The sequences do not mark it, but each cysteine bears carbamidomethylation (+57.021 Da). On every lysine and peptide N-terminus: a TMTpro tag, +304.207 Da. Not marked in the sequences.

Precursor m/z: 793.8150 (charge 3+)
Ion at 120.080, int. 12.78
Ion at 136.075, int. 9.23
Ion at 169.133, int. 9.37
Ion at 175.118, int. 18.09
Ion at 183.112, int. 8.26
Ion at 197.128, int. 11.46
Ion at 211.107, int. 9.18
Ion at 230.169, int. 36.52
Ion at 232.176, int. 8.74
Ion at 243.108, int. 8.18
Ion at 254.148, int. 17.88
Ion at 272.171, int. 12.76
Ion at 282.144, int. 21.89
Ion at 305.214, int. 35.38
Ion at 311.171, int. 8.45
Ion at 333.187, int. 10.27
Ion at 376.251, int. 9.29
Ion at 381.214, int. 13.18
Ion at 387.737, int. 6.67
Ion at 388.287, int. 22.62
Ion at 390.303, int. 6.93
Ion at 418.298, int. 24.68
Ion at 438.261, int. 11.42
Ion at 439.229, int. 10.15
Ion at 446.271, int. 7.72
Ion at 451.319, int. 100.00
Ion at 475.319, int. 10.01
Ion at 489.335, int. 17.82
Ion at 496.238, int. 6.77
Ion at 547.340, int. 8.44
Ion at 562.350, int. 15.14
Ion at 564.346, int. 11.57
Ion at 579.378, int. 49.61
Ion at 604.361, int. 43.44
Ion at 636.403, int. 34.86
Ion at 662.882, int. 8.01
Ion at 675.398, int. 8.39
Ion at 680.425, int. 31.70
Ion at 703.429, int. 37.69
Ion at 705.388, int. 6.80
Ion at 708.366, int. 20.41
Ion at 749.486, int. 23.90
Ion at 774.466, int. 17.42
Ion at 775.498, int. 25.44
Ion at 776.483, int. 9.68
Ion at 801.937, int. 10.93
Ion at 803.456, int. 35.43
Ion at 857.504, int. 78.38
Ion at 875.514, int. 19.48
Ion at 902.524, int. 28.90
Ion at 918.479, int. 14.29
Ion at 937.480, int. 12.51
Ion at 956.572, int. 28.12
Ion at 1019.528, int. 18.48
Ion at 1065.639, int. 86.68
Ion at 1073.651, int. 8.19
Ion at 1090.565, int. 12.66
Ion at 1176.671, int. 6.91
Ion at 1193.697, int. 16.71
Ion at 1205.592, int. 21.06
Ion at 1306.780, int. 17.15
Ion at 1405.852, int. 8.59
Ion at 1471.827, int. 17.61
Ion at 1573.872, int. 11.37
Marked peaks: 1065.639 (y10); 857.504 (b6-H2O); 604.361 (b3); 703.429 (b4); 305.214 (intact tag); 956.572 (b7-H2O); 875.514 (b6); 175.118 (y1); 774.466 (b5); 1306.780 (y12); 1193.697 (y11); 272.171 (y2); 475.319 (b2); 376.251 (b1); 1405.852 (y13); 1073.651 (b8); 1176.671 (y11-NH3)
Leading candidate: AVEVATVVIQPTALQLAVPR
Certainty: almost certain, 99%
Modifications: only the fixed ones
Elemental formula: C102[13C]7H188N26[15N]2O30
Theoretical neutral mass: 2378.4222 Da
Mass error: +0.4 ppm
Share of listed intensity explained: 35%
Protein match: Prostaglandin F2 receptor negative regulator (Ptgfrn, Q9WV91)
Position in protein: 266-285
Order not shown by the fragments: P11-V18

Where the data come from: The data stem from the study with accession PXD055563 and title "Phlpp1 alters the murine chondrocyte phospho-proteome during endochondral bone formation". Sample: Mus musculus. Conditions of this sample: material: chondrocytes; extract: total protein (unenriched); fraction: 03. For digestion, trypsin was used. Spectra were acquired on Orbitrap Fusion Lumos.